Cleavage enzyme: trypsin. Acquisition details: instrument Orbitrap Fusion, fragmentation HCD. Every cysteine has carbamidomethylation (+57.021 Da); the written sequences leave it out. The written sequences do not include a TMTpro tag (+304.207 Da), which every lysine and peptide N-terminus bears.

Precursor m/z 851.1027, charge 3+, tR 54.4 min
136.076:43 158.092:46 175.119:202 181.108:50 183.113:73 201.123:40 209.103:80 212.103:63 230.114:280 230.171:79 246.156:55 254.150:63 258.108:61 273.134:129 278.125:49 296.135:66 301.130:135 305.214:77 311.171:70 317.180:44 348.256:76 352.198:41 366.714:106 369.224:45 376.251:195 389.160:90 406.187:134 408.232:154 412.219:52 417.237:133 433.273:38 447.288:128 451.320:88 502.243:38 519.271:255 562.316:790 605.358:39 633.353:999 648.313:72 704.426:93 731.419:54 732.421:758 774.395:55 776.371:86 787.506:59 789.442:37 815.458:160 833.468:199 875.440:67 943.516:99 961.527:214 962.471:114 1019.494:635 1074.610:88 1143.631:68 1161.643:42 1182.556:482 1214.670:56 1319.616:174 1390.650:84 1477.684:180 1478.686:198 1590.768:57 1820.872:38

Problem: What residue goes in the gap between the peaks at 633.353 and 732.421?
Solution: With a residue mass of 99.068, valine (V) matches the gap of 99.068.

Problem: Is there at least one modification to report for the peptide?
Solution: No modifications to list.

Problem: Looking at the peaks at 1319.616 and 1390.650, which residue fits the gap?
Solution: gap=71.034; residue=alanine (A); residue mass=71.037

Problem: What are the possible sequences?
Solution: AADAVTQISAHYGSVQEICAR
P(correct): 99%

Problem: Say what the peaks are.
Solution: [(175.119, "y1"), (246.156, "y2"), (406.187, "y3"), (519.271, "y4"), (648.313, "y5"), (776.371, "y6"), (875.440, "y7"), (962.471, "y8"), (1019.494, "y9"), (1182.556, "y10"), (1319.616, "y11"), (1390.650, "y12"), (1477.684, "y13"), (1590.768, "y14"), (376.251, "b1"), (447.288, "b2"), (562.316, "b3"), (633.353, "b4"), (732.421, "b5"), (833.468, "b6"), (961.527, "b7"), (1074.610, "b8"), (1161.643, "b9"), (158.092, "y1-NH3"), (389.160, "y3-NH3"), (502.243, "y4-NH3"), (815.458, "b6-H2O"), (943.516, "b7-H2O"), (1143.631, "b9-H2O"), (1214.670, "b10-H2O"), (348.256, "a1"), (605.358, "a4"), (704.426, "a5"), (181.108, "internal AH-CO"), (183.113, "internal VT-H2O"), (201.123, "internal VT"), (209.103, "internal AH"), (212.103, "internal TQ-H2O"), (230.114, "internal TQ"), (258.108, "internal QE"), (273.134, "internal HY-CO"), (278.125, "internal SAH-H2O"), (296.135, "internal SAH"), (301.130, "internal HY"), (136.076, "Y immonium"), (305.214, "tag ion"), (1478.686, "y13 M+1")]

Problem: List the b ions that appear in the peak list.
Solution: b1, b2, b3, b4, b5, b6, b7, b8 and b9.